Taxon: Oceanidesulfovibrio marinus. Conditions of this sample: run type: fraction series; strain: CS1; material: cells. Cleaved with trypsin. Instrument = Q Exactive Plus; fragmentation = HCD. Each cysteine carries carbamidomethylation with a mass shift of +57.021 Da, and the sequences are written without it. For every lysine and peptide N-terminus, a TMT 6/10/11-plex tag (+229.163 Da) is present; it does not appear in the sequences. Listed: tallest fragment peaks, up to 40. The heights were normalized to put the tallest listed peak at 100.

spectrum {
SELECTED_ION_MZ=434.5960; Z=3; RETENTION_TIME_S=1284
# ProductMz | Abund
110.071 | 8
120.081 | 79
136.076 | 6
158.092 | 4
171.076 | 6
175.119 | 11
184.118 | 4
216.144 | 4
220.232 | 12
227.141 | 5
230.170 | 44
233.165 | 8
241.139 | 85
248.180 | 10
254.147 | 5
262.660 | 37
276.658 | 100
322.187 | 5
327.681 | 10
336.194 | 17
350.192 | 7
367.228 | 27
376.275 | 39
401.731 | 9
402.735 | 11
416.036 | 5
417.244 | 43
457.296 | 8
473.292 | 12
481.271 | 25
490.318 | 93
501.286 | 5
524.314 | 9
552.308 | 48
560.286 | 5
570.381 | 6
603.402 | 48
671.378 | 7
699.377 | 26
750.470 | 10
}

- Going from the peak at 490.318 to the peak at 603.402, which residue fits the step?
  For a gap of 113.084, the match is leucine or isoleucine (L/I), with residue mass 113.084.

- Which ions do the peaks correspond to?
  376.275: y1 +K
490.318: y2 +N
603.402: y3 +L
750.470: y4 +F
367.228: b1 +H
184.118: b1 2+
481.271: b2 +N
241.139: b2 2+
552.308: b3 +A
276.658: b3 2+
699.377: b4 +F
350.192: b4 2+
473.292: y2-NH3
524.314: a3
671.378: a4
110.071: Imm-H
120.081: Imm-F
230.170: cleaved tag

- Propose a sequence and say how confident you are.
  #1 HNAFLNK: 0.99

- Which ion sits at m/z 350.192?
  The peak at m/z 350.192 belongs to b4 2+, i.e. the first 4 residues (HNAF), charge 2+.